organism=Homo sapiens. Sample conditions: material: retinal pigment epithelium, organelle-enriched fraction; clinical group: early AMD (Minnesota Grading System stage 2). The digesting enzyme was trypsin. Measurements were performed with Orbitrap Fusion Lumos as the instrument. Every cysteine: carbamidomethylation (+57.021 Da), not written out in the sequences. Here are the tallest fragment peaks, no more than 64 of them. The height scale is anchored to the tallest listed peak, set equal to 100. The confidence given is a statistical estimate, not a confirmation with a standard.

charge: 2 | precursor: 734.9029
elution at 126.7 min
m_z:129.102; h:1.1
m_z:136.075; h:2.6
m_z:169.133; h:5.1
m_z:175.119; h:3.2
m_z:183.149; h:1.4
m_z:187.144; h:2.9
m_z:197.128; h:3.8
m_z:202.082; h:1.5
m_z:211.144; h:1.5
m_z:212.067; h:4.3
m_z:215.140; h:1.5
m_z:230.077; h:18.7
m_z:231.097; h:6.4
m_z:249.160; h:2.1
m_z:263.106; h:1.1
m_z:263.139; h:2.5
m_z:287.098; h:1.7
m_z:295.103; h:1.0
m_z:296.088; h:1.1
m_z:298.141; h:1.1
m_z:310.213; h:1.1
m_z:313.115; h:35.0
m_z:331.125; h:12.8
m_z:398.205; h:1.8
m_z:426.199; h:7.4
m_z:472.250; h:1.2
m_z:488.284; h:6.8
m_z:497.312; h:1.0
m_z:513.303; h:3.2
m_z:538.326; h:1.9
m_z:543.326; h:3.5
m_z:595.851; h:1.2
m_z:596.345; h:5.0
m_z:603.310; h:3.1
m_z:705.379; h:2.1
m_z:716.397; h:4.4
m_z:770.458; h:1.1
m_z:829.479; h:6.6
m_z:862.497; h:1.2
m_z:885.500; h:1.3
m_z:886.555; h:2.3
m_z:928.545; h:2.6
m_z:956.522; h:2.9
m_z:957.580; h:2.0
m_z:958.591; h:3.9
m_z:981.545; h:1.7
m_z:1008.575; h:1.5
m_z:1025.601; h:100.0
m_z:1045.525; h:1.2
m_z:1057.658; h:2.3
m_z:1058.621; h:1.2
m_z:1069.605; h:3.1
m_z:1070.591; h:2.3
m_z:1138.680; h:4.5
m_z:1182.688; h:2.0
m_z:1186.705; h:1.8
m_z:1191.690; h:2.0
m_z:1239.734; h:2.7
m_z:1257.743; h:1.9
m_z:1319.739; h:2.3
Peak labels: 169.133: internal PV-CO, 175.119: y1, 183.149: internal IP-CO, 187.144: internal TI-CO, 197.128: internal PV, 202.082: a2, 211.144: internal IP, 212.067: b2-H2O, 215.140: internal TI, 230.077: b2, 310.213: internal IPV, 313.115: b3-H2O, 331.125: b3, 426.199: b4-H2O, 488.284: y4, 513.303: y9^2, 538.326: internal PVLLD, 603.310: y5, 716.397: y6, 829.479: y7, 928.545: y8, 1008.575: y9-NH3, 1025.601: y9, 1138.680: y10, 1239.734: y11
ID: NDTIPVLLDIAER
Assignment confidence: high
Runners-up: -
PTMs: none | Formula: C64H109N17O22 | Monoisotopic mass: 1467.7933 Da | Precursor error: -1.4 ppm | Intensity explained: 76% | Backbone bonds with an ion: 9 of 12 | Organism: Homo sapiens | Residues whose order the peaks leave open: N1-D2, I10-E12